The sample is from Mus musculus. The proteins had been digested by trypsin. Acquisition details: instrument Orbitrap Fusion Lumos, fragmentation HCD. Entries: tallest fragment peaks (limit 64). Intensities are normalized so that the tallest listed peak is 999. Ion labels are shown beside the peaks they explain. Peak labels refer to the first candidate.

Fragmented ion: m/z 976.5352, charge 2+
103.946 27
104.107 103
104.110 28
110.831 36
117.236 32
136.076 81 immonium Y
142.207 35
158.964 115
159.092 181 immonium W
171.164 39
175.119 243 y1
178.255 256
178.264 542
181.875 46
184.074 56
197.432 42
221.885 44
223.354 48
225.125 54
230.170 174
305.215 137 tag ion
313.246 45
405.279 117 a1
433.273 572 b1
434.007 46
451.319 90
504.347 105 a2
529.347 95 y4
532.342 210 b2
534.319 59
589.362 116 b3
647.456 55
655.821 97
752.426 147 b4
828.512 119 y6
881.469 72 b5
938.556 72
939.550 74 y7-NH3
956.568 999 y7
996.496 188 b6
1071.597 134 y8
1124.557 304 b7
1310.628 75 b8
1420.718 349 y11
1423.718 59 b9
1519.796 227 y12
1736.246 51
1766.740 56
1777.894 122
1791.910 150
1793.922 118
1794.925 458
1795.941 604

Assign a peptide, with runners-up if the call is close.
(tmtpro)-QVGYEDQWLQLLR
Estimated confidence: secure, 99%
Competing matches: none in contention

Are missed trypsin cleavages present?
None were missed.

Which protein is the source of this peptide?
Multifunctional procollagen lysine hydroxylase and glycosyltransferase LH3 (Plod3, Q9R0E1), residues 619 to 631.

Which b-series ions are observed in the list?
b1, b2, b3, b4, b5, b6, b7, b8 and b9.